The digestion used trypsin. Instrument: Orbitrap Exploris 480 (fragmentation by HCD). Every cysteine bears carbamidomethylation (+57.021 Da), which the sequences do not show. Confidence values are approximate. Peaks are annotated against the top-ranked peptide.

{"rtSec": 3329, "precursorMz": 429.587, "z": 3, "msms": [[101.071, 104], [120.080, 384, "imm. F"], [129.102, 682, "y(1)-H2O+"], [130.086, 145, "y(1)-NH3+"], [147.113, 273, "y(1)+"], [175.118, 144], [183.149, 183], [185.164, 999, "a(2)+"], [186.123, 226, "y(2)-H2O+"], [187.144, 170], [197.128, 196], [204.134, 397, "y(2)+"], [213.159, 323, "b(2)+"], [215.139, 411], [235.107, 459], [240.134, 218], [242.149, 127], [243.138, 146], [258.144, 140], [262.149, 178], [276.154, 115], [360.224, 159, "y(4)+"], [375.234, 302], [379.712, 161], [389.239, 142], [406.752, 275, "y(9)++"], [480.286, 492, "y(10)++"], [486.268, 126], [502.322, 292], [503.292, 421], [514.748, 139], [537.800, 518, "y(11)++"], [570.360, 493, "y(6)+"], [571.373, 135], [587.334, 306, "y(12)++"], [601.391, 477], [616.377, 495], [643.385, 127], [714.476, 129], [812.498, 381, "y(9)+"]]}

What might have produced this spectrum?
IVDFGGKPIGVGK
Match confidence: near certain
Not ruled out: none

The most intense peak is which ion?
The peak at m/z 185.164 comes from a(2)+, that is, the first 2 residues (IV), charge 1+, minus CO.

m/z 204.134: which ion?
At m/z 204.134: y(2)+, corresponding to the last 2 residues (GK), charge 1+.